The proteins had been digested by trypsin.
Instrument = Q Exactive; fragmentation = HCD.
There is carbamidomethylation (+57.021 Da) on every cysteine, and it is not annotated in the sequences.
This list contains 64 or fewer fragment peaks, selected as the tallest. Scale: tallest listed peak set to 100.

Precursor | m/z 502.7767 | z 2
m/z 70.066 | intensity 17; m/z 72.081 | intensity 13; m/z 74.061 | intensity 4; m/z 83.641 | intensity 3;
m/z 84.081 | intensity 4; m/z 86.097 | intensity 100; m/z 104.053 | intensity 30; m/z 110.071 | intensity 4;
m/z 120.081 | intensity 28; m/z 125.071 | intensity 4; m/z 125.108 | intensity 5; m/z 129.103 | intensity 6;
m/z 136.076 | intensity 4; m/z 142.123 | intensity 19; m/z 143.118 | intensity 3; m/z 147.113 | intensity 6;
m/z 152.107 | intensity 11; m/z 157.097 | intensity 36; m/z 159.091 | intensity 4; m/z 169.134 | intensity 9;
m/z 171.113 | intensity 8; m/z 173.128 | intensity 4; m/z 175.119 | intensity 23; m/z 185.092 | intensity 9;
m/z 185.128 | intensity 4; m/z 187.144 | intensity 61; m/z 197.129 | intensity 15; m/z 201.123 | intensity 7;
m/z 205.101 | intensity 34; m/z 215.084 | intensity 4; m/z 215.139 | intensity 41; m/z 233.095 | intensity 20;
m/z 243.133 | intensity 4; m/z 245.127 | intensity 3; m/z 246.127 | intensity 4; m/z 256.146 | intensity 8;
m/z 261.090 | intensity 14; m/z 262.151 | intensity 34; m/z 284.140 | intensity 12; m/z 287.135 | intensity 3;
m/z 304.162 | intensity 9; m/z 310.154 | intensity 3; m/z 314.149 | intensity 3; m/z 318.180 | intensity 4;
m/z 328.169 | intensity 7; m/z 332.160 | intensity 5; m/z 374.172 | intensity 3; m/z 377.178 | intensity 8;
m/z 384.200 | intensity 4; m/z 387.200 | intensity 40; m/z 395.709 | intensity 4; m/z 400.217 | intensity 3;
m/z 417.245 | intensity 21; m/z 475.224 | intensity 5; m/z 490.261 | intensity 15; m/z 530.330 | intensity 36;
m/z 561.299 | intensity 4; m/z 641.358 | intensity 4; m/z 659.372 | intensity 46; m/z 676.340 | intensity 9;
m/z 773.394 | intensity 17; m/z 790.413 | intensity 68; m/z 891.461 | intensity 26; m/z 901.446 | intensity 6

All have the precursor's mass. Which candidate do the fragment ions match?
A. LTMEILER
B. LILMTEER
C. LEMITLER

A, sequence LTMEILER. Matched fragment ions of the b and y series: 10 for A, 3 for B and 6 for C.

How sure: 0.99
Peak assignments:
imm T 74.061
imm L/I 86.097
imm M 104.053
y1 175.119
a2 187.144
b2-H2O 197.129
internal TM-CO 205.101
internal TM-H2O 215.084
b2 215.139
internal TM 233.095
internal EI 243.133
internal ME 261.090
y2-NH3 287.135
y2 304.162
b3-H2O 328.169
internal MEI 374.172
y6-NH3 2+ 387.200
y6 2+ 395.709
y3-NH3 400.217
y3 417.245
b4 475.224
y4 530.330
y5-H2O 641.358
y5 659.372
y6 790.413
y7 891.461